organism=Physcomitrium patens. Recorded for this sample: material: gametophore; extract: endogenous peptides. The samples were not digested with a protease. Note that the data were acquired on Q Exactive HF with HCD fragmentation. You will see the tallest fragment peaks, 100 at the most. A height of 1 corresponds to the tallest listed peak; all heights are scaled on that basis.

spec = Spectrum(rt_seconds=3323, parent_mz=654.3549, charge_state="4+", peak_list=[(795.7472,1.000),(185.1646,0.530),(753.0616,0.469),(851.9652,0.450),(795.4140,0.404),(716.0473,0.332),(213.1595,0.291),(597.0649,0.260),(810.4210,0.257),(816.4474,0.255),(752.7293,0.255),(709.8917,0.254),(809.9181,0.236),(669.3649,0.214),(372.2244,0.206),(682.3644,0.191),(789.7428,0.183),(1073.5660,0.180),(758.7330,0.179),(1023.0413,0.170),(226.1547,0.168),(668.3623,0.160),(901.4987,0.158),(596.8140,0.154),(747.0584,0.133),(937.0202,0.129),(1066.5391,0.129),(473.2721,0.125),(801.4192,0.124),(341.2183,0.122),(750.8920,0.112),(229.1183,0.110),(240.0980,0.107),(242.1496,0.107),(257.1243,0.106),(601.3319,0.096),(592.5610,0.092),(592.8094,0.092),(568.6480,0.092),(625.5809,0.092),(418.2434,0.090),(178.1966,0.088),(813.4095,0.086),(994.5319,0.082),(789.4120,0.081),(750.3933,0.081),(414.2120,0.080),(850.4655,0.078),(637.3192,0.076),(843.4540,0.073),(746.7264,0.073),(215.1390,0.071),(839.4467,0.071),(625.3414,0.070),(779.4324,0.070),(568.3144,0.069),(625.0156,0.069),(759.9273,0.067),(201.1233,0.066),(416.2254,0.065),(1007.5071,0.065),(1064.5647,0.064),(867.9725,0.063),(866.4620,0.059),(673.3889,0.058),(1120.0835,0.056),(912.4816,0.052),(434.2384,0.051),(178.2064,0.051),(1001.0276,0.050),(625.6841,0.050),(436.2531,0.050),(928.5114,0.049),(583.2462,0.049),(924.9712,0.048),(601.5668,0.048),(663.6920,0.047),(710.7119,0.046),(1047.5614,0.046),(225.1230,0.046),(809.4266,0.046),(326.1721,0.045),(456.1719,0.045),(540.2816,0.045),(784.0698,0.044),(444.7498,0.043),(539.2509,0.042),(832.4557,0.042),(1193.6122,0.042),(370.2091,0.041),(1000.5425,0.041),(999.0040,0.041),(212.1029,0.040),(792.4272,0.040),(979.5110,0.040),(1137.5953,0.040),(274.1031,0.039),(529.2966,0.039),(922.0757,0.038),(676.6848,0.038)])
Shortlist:
1. VLQQTGDAVANVFNRAKETVTPKQ - 0.99
Elemental formula: C113H188N34O37
Theoretical neutral mass: 2613.3875 Da
Mass error: +1.2 ppm
Measured neutral mass: 2613.390 Da
Ions assigned:
y_3	372.22
y_4	473.27
y_6	673.39
y_12^2	709.89
y_14^2	816.45
y_15^2	851.97
y_15^3	568.31
y_16^2	901.50
y_16^3	601.33
y_17^2	937.02
y_17^3	625.02
y_18^2	994.53
y_19^2	1023.04
y_19^3	682.36
y_20^2	1073.57
y_20^3	716.05
y_21^2	1137.60
y_21^3	758.73
y_22^3	801.42
b_2	213.16
b_3	341.22
b_8	813.41
b_9	912.48
y_15-NH3^2	843.45
y_17-NH3^2	928.51
y_20-H2O^2	1064.56
a_2	185.16
int(AVA)	242.15
int(TGD)	274.10
int(LQQ)	370.21
y_15^3 iso1	568.65